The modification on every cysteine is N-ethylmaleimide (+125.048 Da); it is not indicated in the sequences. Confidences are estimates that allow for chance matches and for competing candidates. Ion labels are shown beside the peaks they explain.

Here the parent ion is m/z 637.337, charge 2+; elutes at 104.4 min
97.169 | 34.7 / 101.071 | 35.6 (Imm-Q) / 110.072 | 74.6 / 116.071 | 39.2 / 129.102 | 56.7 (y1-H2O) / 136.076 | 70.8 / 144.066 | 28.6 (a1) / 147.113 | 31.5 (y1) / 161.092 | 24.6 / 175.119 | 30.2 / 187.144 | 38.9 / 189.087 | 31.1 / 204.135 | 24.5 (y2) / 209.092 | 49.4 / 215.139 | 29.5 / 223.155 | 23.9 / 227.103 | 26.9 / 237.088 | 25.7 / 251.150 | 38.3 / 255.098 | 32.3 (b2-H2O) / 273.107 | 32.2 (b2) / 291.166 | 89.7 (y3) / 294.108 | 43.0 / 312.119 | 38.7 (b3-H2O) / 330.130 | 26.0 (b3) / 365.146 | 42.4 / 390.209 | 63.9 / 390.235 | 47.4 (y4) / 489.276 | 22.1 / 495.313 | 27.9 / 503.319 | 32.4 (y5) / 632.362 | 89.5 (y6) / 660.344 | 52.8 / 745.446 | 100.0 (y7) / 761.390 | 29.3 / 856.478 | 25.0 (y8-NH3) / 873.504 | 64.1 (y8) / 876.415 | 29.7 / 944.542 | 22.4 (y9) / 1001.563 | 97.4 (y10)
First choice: (ac)-ETGAQIEIVSGK, 85%
Theoretical neutral mass: 1272.6561 Da
Organism: Drosophila melanogaster
Precursor neutral mass: 1272.659 Da
Stretches of unproven order: E1-T2

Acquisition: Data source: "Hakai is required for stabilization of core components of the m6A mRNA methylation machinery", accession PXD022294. Sample organism: Drosophila melanogaster. Sample details: strain: S2R+; material: cells; genotype: control knockdown (lacZ dsRNA). Digestion enzyme: trypsin. Mass spectrometer Q Exactive Plus, fragmentation HCD.